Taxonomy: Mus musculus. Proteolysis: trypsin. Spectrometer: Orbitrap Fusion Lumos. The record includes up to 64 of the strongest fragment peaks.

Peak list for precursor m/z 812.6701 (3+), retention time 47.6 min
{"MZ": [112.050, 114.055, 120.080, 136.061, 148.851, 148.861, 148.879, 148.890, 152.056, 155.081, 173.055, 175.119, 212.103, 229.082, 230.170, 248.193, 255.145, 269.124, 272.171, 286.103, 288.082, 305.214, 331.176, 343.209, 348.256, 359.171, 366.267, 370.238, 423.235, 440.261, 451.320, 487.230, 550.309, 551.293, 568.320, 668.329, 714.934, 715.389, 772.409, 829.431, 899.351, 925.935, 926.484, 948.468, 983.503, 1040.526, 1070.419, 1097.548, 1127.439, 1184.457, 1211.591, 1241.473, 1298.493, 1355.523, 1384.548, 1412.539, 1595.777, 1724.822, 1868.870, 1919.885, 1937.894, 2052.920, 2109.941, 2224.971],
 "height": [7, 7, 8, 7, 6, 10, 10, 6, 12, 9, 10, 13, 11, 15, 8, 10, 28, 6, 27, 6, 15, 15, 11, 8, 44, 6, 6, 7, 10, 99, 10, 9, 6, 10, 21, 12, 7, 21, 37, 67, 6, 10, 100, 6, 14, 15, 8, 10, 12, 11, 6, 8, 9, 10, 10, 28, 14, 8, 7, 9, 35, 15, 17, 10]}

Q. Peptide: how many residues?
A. It has 27 residues.

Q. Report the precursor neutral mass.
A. Subtract 1.00728 from the m/z and multiply the result by 3: 2434.988 Da.

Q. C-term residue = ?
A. That is arginine (R).

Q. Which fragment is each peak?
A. 175.12 = y1 +R, 272.17 = y2 +P, 343.21 = y3 +A, 440.26 = y4 +P, 568.32 = y5 +Q, 715.39 = y6 +F, 772.41 = y7 +G, 829.43 = y8 +G, 926.48 = y9 +P, 983.50 = y10 +G, 1040.53 = y11 +G, 1097.55 = y12 +G, 1211.59 = y14 +GG, 1595.78 = y19, 1724.82 = y20 +E, 114.06 = b1 +(ac)-A, 229.08 = b2 +D, 286.10 = b3 +G, 255.15 = y2-NH3, 423.24 = y4-NH3, 551.29 = y5-NH3, 925.94 = y22-H3PO4^2, 1937.89 = y23-H3PO4, 2052.92 = y24-H3PO4, 2109.94 = y25-H3PO4, 2224.97 = y26-H3PO4, 899.35 = b9-H3PO4, 1070.42 = b12-H3PO4, 1127.44 = b13-H3PO4, 1184.46 = b14-H3PO4, 1241.47 = b15-H3PO4, 1298.49 = b16-H3PO4, 1355.52 = b17-H3PO4, 1412.54 = b18-H3PO4, 155.08 = internal-GP, 173.06 = internal-DG, 212.10 = internal-GGP, 269.12 = internal-GGGP, 288.08 = internal-DGD, 359.17 = internal-PGGF, 487.23 = internal-PGGFQ, 120.08 = imm. F

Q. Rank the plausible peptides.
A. (ac)-ADGDSGS(ph)ERGGGGGGGGGPGGFQPAPR
Assignment confidence: very likely
Other possibilities: (ac)-ADGDS(ph)GSERGGGGGGGGGPGGFQPAPR (long shot)